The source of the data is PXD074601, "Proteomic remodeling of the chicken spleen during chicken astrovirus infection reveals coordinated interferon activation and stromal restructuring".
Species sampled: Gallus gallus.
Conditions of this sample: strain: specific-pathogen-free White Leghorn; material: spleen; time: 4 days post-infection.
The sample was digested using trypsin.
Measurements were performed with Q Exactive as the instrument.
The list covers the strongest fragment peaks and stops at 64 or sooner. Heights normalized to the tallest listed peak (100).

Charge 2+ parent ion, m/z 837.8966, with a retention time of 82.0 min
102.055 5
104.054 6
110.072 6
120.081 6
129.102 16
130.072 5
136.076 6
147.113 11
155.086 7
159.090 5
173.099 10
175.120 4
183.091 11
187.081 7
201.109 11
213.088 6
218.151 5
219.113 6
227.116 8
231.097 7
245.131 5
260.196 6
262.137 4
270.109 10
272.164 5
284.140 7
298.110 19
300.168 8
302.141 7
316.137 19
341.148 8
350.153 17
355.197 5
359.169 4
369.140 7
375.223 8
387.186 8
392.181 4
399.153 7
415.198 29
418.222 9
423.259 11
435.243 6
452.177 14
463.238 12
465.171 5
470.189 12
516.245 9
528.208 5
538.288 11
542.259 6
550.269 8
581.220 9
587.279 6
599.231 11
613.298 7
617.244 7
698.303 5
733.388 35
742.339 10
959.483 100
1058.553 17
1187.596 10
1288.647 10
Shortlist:
  EADATEVPEPFAAEAK, probability 99%
Theoretical neutral mass: 1673.7784 Da
Mass error: +0.1 ppm
Matched intensity: 43%
Bond coverage: 7 of 15
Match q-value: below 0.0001
Source protein: Staphylococcal nuclease domain-containing protein 1 (Q90XD9)
Precursor neutral mass: 1673.779 Da
Residues whose order the peaks leave open: E1-A4, P8-E9, P10-E14
Matched peaks: 959.483 (y9), 733.388 (y7), 1058.553 (y10), 129.102 (y1-18), 470.189 (b5-18), 599.231 (b6-18), 147.113 (y1), 1187.596 (y11), 1288.647 (y12), 516.245 (internal PFAAE), 369.140 (b4-18), 617.244 (b6), 613.298 (internal PEPFAA), 542.259 (internal PEPFA), 120.081 (immonium F), 587.279 (internal PFAAEA), 102.055 (a1), 218.151 (y2), 698.303 (b7-18)